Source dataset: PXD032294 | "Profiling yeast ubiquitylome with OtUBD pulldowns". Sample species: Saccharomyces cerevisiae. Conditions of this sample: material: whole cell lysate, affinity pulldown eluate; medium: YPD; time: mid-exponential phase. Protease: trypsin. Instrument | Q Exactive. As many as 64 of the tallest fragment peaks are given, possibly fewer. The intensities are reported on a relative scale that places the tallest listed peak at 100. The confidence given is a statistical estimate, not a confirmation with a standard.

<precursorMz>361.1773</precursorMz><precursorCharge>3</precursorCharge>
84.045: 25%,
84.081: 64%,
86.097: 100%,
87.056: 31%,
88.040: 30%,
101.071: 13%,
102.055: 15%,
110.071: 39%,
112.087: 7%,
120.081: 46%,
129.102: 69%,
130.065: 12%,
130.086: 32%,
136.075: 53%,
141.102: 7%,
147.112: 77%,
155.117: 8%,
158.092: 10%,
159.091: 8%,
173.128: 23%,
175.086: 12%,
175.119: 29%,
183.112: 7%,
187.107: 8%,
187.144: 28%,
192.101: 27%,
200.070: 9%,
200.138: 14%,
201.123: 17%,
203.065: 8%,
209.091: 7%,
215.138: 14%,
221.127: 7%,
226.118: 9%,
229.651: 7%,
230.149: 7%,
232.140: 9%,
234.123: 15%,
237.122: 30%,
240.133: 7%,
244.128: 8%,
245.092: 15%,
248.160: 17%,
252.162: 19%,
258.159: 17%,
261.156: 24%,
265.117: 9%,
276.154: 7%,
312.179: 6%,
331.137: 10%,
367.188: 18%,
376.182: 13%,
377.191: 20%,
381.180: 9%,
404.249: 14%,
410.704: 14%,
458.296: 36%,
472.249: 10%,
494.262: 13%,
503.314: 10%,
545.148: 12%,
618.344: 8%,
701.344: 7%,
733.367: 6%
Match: NFSDDVKEK
Posterior probability: 99%
Calculated mass: 1080.5088 Da
Error: +1.2 ppm
Stretches of unproven order: N1-F2
Peak annotations:
147.112  y1
276.154  y2
404.249  y3
503.314  y4
252.162  y4^2
618.344  y5
733.367  y6
367.188  y6^2
410.704  y7^2
129.102  y1-H2O
130.086  y1-NH3
245.092  b2-NH3
331.137  b3-H2O
87.056  a1
234.123  a2
84.045  imm. E-H2O
84.081  imm. K-NH3
88.040  imm. D
102.055  imm. E
120.081  imm. F